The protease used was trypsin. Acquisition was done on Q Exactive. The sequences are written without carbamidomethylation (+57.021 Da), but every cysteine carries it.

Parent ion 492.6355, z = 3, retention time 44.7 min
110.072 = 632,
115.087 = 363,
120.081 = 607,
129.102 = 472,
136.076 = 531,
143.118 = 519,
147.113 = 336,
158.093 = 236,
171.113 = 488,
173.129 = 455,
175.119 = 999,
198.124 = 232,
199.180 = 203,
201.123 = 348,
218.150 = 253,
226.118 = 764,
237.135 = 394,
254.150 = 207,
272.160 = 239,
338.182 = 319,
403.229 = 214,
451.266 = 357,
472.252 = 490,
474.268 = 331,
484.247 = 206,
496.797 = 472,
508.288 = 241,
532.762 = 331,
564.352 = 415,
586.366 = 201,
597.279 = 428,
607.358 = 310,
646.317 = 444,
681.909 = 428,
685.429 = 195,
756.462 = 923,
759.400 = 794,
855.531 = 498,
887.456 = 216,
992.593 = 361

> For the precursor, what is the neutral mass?
M = (m/z − 1.00728) × 3 = 1474.885 Da.

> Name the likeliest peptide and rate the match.
LGLTVHVGPIVTAAK
Confidence: 98%

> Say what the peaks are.
mz,ion
110.07,immonium H
129.10,y1-H2O
143.12,a2
147.11,y1
171.11,b2
201.12,y2-NH3
218.15,y2
254.15,internal VGP
272.16,y3-NH3
338.18,internal TVH
451.27,internal LTVH
496.80,y10++
681.91,y14++
756.46,y8
855.53,y9
992.59,y10

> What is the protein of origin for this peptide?
4-hydroxy-3-methylbut-2-enyl diphosphate reductase (ispH, Q0RQT2), residues 169 to 183.

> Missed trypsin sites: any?
No missed cleavages.

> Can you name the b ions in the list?
b2.

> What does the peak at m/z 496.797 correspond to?
m/z: 496.797 | Ion: y10++ | Description: the last 10 residues (HVGPIVTAAK), charge 2+